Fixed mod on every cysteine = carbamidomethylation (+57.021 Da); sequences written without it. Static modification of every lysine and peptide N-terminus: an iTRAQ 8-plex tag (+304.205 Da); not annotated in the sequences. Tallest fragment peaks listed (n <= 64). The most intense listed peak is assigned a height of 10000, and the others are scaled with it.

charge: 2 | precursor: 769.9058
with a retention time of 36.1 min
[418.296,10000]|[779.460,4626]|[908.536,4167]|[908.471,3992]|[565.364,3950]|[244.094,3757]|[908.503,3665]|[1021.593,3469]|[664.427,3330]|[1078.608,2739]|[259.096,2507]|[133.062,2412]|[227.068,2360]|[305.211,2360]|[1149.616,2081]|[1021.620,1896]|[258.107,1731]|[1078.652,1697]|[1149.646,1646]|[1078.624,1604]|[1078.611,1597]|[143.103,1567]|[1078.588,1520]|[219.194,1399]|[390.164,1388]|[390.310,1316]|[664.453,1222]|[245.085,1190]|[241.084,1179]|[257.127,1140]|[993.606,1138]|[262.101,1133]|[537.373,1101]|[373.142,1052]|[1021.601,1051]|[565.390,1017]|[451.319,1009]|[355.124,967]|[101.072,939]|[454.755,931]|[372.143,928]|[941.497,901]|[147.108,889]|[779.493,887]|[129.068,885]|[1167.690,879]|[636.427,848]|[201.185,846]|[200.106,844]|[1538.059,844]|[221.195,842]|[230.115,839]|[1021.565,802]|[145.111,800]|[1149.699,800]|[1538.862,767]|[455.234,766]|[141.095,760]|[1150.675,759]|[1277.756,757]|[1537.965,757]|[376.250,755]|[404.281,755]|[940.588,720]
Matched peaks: 101.07 (immonium Q) | 133.06 (y1) | 230.12 (int. QE-CO) | 244.09 (y2-H2O) | 258.11 (int. QE) | 262.10 (y2) | 305.21 (cleaved tag) | 390.16 (y3) | 418.30 (b1) | 537.37 (a2) | 565.36 (b2) | 664.43 (b3) | 779.46 (b4) | 908.50 (b5) | 1021.59 (b6) | 1078.61 (b7) | 1149.65 (b8)
Match: IFVDELGAQEN
How sure: very strong, 99%
Modifications: only the fixed ones
Theoretical neutral mass: 1537.7931 Da
From protein: phosphoglucomutase (alpha-D-glucose-1,6-bisphosphate-dependent) (Ahy_A05g022320, A0A444Z2W0)
Position in protein: 241-251
Neutral mass: 1537.797 Da

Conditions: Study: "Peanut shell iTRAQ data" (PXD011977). Organism: Arachis hypogaea. Recorded for this sample: run type: fraction series; material: shell; extract: high-pH reversed-phase peptide fraction; itraq channels: mixed treatment conditions. The protein sample was treated with trypsin for digestion. Data acquired on TripleTOF 5600.